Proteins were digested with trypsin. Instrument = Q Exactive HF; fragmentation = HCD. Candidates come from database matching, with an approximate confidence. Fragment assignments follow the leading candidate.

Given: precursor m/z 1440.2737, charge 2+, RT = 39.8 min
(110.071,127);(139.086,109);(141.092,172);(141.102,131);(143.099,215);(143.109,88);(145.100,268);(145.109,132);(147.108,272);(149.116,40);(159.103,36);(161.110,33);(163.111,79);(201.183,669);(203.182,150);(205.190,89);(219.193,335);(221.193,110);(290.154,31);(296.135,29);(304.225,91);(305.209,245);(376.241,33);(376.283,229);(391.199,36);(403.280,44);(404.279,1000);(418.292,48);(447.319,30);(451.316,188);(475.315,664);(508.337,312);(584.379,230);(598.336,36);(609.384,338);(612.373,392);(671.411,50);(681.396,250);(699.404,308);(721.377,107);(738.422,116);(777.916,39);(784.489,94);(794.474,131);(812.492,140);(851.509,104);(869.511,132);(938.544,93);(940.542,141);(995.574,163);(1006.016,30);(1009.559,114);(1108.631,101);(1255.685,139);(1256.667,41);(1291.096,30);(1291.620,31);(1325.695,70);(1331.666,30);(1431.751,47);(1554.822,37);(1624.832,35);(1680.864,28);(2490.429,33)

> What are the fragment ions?
451.316: y1 +K[+304.2054], 508.337: y2 +G, 609.384: y3 +T, 738.422: y4 +E, 851.509: y5 +L, 938.544: y6 +S, 995.574: y7 +G, 1108.631: y8 +L, 1325.695: y10 +GC[+57.0215], 1624.832: y13 +GEL, 1006.016: y17^2, 404.279: b1 +[+304.2054]-V, 475.315: b2 +A, 612.373: b3 +H, 699.404: b4 +S, 812.492: b5 +I, 869.511: b6 +G, 940.542: b7 +A, 1255.685: b10 +SVE, 721.377: b12^2 +GE, 1554.822: b13 +L, 777.916: b13^2, 681.396: b4-H2O, 794.474: b5-H2O, 1009.559: b8-H2O, 376.283: a1, 447.319: a2, 584.379: a3, 671.411: a4, 784.489: a5, 1431.751: p-NH3^2, 296.135: internal-AHS, 110.071: H immonium, 305.209: intact tag

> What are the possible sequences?
#1 [+304.2054]-VAHSIGASVEGELGC[+57.0215]LGSLETGK[+304.2054] (confidence 99%)